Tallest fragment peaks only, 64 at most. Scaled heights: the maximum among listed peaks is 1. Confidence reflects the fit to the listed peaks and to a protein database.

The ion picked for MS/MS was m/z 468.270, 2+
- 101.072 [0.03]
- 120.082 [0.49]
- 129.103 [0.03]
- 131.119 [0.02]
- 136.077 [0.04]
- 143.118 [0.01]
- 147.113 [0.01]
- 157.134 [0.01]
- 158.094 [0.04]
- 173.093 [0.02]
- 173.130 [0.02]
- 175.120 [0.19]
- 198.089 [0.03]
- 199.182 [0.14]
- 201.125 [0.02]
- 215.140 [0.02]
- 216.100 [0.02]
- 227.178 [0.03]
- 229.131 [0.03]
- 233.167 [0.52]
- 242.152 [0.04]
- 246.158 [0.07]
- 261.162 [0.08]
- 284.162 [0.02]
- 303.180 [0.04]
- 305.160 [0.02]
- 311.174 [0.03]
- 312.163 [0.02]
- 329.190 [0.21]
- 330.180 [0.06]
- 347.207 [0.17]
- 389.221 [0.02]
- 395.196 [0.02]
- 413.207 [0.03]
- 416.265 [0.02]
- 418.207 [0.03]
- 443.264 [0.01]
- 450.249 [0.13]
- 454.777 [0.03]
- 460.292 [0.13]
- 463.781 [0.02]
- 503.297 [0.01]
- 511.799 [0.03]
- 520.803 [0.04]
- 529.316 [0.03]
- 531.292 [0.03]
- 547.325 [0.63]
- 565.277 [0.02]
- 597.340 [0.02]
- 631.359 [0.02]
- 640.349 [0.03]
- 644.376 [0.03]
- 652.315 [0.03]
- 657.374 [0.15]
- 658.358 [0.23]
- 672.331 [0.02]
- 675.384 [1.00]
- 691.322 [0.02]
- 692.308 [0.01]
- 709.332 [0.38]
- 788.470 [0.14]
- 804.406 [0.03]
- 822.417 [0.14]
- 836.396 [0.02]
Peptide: FLQSITAR [90%]
Mods: none; Molecular formula: C42H70N12O12; Neutral mass: 934.525 Da; Residues whose order the peaks leave open: none
Assignments:
| m/z | ion |
|---|---|
| 101.072 | imm(Q) |
| 120.082 | imm(F) |
| 158.094 | y1-NH3 |
| 173.093 | internal TA |
| 173.130 | internal SI-CO |
| 175.120 | y1 |
| 198.089 | internal QS-H2O |
| 201.125 | internal SI |
| 215.140 | internal IT |
| 216.100 | internal QS |
| 229.131 | y2-NH3 |
| 233.167 | a2 |
| 242.152 | internal LQ |
| 246.158 | y2 |
| 261.162 | b2 |
| 330.180 | y3-NH3 |
| 347.207 | y3 |
| 389.221 | b3 |
| 443.264 | y4-NH3 |
| 460.292 | y4 |
| 529.316 | y5-H2O |
| 547.325 | y5 |
| 657.374 | y6-H2O |
| 658.358 | y6-NH3 |
| 675.384 | y6 |
| 788.470 | y7 |

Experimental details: Enzymatic digestion was performed using trypsin. Instrument and fragmentation method: Orbitrap Fusion Lumos, HCD.